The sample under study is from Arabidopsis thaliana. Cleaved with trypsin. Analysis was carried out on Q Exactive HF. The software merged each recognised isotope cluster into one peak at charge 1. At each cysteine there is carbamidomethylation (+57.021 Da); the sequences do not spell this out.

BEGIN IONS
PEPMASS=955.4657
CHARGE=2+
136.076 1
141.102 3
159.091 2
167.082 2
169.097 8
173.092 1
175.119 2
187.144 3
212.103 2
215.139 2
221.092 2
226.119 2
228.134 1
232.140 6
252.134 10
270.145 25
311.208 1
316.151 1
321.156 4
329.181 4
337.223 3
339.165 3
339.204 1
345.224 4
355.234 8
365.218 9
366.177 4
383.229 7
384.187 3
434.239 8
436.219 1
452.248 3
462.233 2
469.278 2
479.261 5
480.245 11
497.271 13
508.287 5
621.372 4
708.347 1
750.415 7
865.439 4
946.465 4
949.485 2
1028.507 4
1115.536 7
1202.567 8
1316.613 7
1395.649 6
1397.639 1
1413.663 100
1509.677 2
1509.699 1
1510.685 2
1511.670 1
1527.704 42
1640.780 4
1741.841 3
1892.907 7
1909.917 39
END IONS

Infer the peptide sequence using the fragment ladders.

The uncharged mass of the precursor at m/z 955.4657 (2+) is 1908.917 Da.

Beginning at water plus a proton (19.018), read the y ions from the C-terminus:
y1 175.119: +156.101 = R
y2 232.140: +57.021 = G
y3 345.224: +113.084 = L/I
y4 508.287: +163.063 = Y
y5 621.372: +113.085 = L/I
y6 750.415: +129.043 = E
y7 865.439: +115.024 = D
y8 1028.507: +163.068 = Y
y9 1115.536: +87.029 = S
y10 1202.567: +87.031 = S
y11 1316.613: +114.046 = N
y12 1413.663: +97.050 = P
y13 1527.704: +114.041 = N
y14 1640.780: +113.076 = L/I
y15 1741.841: +101.061 = T
From the last y ion up to MH+: 168.08 = a mass that would fit A + P

The b ladder begins at 1.007 (a proton) and is read from the N-terminus:
b2 169.097: +168.090 = a mass that would fit A + P
b3 270.145: +101.048 = T
b4 383.229: +113.084 = L/I
b5 497.271: +114.042 = N

Together the steps give [168.090]TLNPNSSYDELYLGR, with each open stretch written as its mass. Leu and Ile weigh the same, so both are written L.

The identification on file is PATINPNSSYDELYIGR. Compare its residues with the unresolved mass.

168.090: PA, 168.090 by calculation
Whole peptide: calculated 1908.922 Da, measured 1908.917.

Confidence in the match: almost certain
Ion assignments:
1413.663: y12
1527.704: y13
1909.917: precursor
270.145: b3
497.271: b5
480.245: b5-NH3
252.134: b3-H2O
365.218: b4-H2O
169.097: b2
355.234: a4
1202.567: y10
1115.536: y9
1316.613: y11
383.229: b4
750.415: y6
232.140: y2
1395.649: y12-H2O
508.287: y4
479.261: b5-H2O
345.224: y3
1028.507: y8
621.372: y5
1640.780: y14
329.181: int. TIN
865.439: y7
946.465: precursor-H2O++
141.102: a2
1741.841: y15
187.144: int. TI-CO
212.103: int. NP
1510.685: y13-NH3
215.139: int. TI
469.278: a5
175.119: y1
136.076: Y immonium
228.134: int. IN
1509.699: y13-H2O
173.092: int. AT